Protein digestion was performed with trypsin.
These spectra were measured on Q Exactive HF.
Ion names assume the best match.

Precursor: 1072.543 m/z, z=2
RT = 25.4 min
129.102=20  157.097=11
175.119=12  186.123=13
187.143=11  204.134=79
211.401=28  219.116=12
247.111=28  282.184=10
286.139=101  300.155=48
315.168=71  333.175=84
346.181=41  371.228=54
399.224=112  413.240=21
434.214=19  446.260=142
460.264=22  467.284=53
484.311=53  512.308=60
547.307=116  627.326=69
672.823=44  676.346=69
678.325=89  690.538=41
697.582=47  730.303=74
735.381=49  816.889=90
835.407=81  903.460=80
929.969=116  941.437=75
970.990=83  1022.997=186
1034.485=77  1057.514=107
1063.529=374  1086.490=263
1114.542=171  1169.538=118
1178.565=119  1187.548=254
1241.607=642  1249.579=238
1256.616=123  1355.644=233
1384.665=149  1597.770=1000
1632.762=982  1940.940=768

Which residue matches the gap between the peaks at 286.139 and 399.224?
Subtraction gives 113.085, which matches the residue mass of leucine or isoleucine (L/I) (113.084).

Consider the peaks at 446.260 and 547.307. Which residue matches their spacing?
A gap of 101.047 fits threonine (T), residue mass 101.048.

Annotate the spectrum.
a2+ = 129.102, b2+ = 157.097, y2-H2O+ = 186.123, y2+ = 204.134, b3+ = 286.139, GEL internal = 300.155, y3-H2O+ = 315.168, y3+ = 333.175, a4+ = 371.228, b4+ = 399.224, GELI internal = 413.240, y4+ = 446.260, a5+ = 484.311, b5+ = 512.308, y5+ = 547.307, y6+ = 676.346, b13++ = 678.325, y15++ = 816.889, y17++ = 929.969, b18++ = 970.990, y19++ = 1022.997, precursor-H2O++ = 1063.529, b12+ = 1241.607, b13+ = 1355.644, b15+ = 1597.770, y15+ = 1632.762, b18+ = 1940.940

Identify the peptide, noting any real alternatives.
VGELIGGSQREDNLETLEGK
Confidence in the match: secure
Next best: none

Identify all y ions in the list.
y2, y3, y4, y5, y6, y15, y17 and y19.